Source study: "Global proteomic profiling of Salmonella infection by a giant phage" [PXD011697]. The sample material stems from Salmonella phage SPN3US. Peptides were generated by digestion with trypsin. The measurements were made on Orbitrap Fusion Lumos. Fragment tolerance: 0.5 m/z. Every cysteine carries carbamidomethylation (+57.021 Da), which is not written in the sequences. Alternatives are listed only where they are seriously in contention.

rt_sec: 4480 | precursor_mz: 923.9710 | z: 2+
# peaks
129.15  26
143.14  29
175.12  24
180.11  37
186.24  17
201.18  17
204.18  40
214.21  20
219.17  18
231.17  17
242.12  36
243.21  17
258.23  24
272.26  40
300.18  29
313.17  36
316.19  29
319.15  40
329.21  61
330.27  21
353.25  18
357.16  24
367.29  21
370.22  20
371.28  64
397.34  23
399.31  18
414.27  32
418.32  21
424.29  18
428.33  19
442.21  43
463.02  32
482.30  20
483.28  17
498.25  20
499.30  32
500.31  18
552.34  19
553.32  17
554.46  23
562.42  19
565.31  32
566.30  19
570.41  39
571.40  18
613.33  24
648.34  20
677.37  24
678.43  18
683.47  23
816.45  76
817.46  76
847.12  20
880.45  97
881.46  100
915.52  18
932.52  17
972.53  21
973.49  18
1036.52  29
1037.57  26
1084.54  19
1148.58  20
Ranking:
1. AAADLQLQGVPAM[Oxidation]FVN[Deamidated]GK (confidence 0.99)
Modifications: oxidation on M13 and deamidation on N16 | Calculated mass: 1845.9295 Da | Precursor error: -1.1 ppm | Intensity explained: 36% | Bonds covered: 12 of 17 | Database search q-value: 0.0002
Fragment assignments: 204.18 (y2), 319.15 (y3), 418.32 (y4), 565.31 (y5), 880.45 (y8), 1036.52 (y10), 817.46 (y15 2+), 143.14 (b2), 214.21 (b3), 329.21 (b4), 442.21 (b5), 570.41 (b6), 683.47 (b7), 129.15 (y1-H2O), 424.29 (b5-H2O), 552.34 (b6-H2O), 414.27 (a5), 186.24 (a3 or y2-H2O), 571.40 (b6 isotope)